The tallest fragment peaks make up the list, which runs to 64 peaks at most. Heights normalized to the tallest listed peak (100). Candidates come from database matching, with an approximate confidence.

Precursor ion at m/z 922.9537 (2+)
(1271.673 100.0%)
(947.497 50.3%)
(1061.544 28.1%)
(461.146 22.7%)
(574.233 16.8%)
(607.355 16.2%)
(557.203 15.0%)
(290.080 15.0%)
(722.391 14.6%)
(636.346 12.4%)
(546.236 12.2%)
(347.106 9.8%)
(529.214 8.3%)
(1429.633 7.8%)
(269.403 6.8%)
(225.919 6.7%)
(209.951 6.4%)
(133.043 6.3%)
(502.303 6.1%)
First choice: C[Carbamidomethyl]EGNLPINPQDGVYIR, probability 99%
PTMs: carbamidomethylation on C1; Calculated mass: 1843.8887 Da; Mass error: +2.3 ppm; Matched intensity: 88%; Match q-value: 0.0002; Protein: DNA, SC003 (AO090003000833, Q2UKF1); Organism: Aspergillus oryzae; Order not fixed by the main ion series: C1-E2, P6-I7, P9-Q10, G12-R16
Peak annotations: 133.043 [a(1)] | 290.080 [b(2)] | 347.106 [b(3)] | 461.146 [b(4)] | 546.236 [a(5)] | 557.203 [b(5)-NH3] | 574.233 [b(5)] | 607.355 [y(5)] | 636.346 [y(11)²⁺] | 722.391 [y(6)] | 947.497 [y(8)] | 1061.544 [y(9)] | 1271.673 [y(11)]

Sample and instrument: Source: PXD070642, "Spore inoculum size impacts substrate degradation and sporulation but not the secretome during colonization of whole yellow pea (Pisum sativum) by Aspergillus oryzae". The study's record names Lathyrus oleraceus and Aspergillus oryzae RIB40. The protease used was trypsin. The mass spectrometer was Orbitrap Exploris 480.